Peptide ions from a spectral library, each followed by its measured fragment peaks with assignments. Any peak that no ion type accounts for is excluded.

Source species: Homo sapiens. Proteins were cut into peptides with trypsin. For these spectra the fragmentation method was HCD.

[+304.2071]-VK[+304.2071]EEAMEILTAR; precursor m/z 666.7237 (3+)
158.092 148 y1-NH3
175.119 857 y1
246.156 164 y2
305.215 236 cleaved tag
347.204 180 y3
376.289 177 a1
404.284 439 b1
460.288 187 y4
547.840 298 b4 2+
573.370 533 y5
583.358 347 b5 2+
648.880 270 b6 2+
702.414 155 y6
713.399 999 b7 2+
769.943 336 b8 2+
797.942 243 y11 2+
798.444 276 y11 2+ iso1
833.453 196 y7
904.490 589 y8
1033.532 397 y9
1162.574 336 y10
Chance of being right: 99%

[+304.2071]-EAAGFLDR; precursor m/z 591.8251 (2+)
112.087 68 Imm-R-NH3
120.081 241 Imm-F
158.092 105 y1-NH3
175.119 999 y1
273.119 126 y2-NH3
305.214 42 cleaved tag
386.203 62 y3-NH3
434.258 103 b1
505.294 84 b2
576.331 77 b3
607.322 46 y5
633.352 286 b4
678.354 55 y6
749.393 313 y7
752.426 91 a5
780.421 225 b5
Chance of being right: 99%

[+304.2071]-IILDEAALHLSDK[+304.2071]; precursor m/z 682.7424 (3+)
110.071 999 Imm-H
223.155 115 internal-LH-CO
229.118 51 internal-LD
245.076 77 internal-DE
251.150 156 internal-LH
305.216 135 cleaved tag
322.187 202 internal-ALH
390.304 68 a1
418.300 250 b1
451.321 297 y1
452.260 73 y5 2+
531.384 197 b2
566.351 69 y2
644.467 154 b3
653.380 478 y3
759.495 256 b4
766.463 274 y4
888.536 166 b5
903.522 106 y5
959.573 181 b6
1030.610 316 b7
1031.614 349 b7 iso1
1143.694 124 b8
1144.700 168 b8 iso1
Chance of being right: 99%

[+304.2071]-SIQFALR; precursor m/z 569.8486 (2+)
112.087 86 Imm-R-NH3
120.081 634 Imm-F
158.092 175 y1-NH3
175.119 999 y1
271.176 171 y2-NH3
342.213 80 y3-NH3
347.172 88 internal-QFA
392.247 174 b1
489.281 89 y4-NH3
505.331 235 b2
506.304 74 y4
633.389 668 b3
747.450 89 y6
752.463 96 a4
780.457 325 b4
851.495 342 b5
Chance of being right: 99%

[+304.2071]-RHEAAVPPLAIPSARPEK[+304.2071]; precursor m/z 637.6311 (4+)
110.071 623 Imm-H
183.149 152 internal-PL-CO
211.144 162 internal-PL
282.181 349 internal-PLA
364.213 154 b3 2+
379.233 440 internal-PPLA
391.218 186 b4-NH3 2+
399.731 239 b4 2+
426.736 188 b5-NH3 2+
435.249 792 b5 2+
451.320 302 y1
484.783 860 b6 2+
492.317 206 internal-PPLAI
527.321 434 y12 3+
533.309 527 b7 2+
544.822 575 y7 2+
673.896 383 b10 2+
677.415 305 y3
693.425 265 y10 2+
741.950 817 y11 2+
790.477 765 y12 2+
841.500 179 a5
869.492 481 b5
940.564 999 a6
968.559 950 b6
1088.638 422 y7
Chance of being right: 99%

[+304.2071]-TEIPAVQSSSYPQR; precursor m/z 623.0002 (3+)
112.087 52 Imm-R-NH3
136.075 192 Imm-Y
141.102 183 internal-PA-CO
169.097 357 internal-PA
175.119 255 y1
226.118 86 internal-PQ
268.165 67 internal-PAV
305.216 102 cleaved tag
383.203 235 y3-NH3
400.229 259 y3
406.264 78 b1
535.306 625 b2
563.291 78 y4
620.394 166 a3
648.389 999 b3
650.323 79 y5
737.355 197 y6
745.443 63 b4
788.485 67 a5
816.478 382 b5
824.388 387 y7
915.546 75 b6
935.420 122 y8-NH3
952.445 236 y8
953.448 275 y8 iso1
Chance of being right: 99%